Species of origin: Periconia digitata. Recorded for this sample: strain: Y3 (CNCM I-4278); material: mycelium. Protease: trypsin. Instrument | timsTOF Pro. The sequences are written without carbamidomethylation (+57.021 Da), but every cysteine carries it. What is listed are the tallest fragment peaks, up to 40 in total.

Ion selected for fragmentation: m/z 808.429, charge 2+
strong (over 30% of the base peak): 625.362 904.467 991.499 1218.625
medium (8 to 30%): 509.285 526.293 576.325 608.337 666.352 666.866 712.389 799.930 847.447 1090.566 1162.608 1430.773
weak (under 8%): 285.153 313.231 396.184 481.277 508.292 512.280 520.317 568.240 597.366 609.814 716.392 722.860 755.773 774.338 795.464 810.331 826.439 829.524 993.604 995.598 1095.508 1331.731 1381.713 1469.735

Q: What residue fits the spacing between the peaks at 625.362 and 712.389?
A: Subtraction gives 87.027, which matches the residue mass of serine (S) (87.032).

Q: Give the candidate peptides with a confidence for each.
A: {"GQVIGAVSGGVDSTVAAK": "99%"}

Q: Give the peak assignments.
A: y6 (576.33), y9 (847.45), y10 (904.47), y11 (991.50), y12 (1090.57), y14 (1218.63), y14++ (609.81), y15++ (666.35), y16 (1430.77), b3 (285.15), b6 (526.29), b7 (625.36), b8 (712.39), b10 (826.44), b17 (1469.74), b7-NH3 (608.34), a7 (597.37)

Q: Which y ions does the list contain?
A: y6, y9, y10, y11, y12, y14, y15 and y16.

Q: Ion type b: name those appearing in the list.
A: b3, b6, b7, b8, b10 and b17.

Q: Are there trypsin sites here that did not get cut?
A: No missed cleavages.

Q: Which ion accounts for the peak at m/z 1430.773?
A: What appears at m/z 1430.773 is y16, namely the last 16 residues (VIGAVSGGVDSTVAAK), charge 1+.